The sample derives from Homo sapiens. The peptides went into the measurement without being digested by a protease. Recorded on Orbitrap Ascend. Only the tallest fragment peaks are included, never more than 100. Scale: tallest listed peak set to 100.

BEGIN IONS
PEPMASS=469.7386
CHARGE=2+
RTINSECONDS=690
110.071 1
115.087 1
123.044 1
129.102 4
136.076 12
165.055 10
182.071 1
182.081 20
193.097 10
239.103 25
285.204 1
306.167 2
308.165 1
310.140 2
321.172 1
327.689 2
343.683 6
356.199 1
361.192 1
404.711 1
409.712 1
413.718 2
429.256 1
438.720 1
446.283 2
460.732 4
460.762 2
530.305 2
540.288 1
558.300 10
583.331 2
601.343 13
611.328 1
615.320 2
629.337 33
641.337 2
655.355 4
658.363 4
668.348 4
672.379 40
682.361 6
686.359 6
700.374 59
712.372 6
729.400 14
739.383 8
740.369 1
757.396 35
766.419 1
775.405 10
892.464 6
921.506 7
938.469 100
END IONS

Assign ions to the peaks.
182.08 = y1+ | 239.10 = y2+ | 310.14 = y3+ | 285.20 = b2+ | 429.26 = b4+ | 558.30 = b5+ | 629.34 = b6+ | 700.37 = b7+ | 757.40 = b8+ | 540.29 = b5-H2O+ | 611.33 = b6-H2O+ | 306.17 = b6-H2O++ | 682.36 = b7-H2O+ | 739.38 = b8-H2O+ | 740.37 = b8-NH3+ | 530.31 = a5+ | 601.34 = a6+ | 672.38 = a7+ | 729.40 = a8+ | 460.73 = precursor-H2O++ | 938.47 = precursor+ | 136.08 = Y immonium

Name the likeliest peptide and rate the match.
RKSGEAAGY
Estimated probability: 99%
Also possible: none